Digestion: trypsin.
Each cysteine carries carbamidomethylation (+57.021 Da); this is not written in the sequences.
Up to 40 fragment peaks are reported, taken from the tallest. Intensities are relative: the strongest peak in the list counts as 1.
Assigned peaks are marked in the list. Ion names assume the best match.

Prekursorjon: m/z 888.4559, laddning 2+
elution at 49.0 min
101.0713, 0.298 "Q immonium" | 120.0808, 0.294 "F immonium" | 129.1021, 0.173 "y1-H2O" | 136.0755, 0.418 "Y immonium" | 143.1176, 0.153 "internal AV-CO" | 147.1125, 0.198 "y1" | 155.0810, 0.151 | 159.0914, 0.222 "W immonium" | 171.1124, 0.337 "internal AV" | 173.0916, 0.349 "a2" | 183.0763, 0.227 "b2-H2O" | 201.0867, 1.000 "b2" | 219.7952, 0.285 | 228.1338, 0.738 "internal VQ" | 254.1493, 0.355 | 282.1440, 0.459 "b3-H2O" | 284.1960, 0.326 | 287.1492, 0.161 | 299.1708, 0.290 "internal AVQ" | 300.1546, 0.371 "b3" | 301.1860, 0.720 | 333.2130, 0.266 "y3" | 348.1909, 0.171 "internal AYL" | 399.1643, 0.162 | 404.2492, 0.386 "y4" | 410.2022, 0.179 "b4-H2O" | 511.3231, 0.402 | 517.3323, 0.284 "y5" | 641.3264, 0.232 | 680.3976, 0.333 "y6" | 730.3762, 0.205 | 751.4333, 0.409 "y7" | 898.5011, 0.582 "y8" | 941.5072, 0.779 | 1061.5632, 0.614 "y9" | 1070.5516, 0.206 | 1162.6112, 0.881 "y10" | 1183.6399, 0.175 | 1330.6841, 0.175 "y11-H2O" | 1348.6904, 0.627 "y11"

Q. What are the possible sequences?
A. {"EAVQWTYFAYLASVK": 0.99}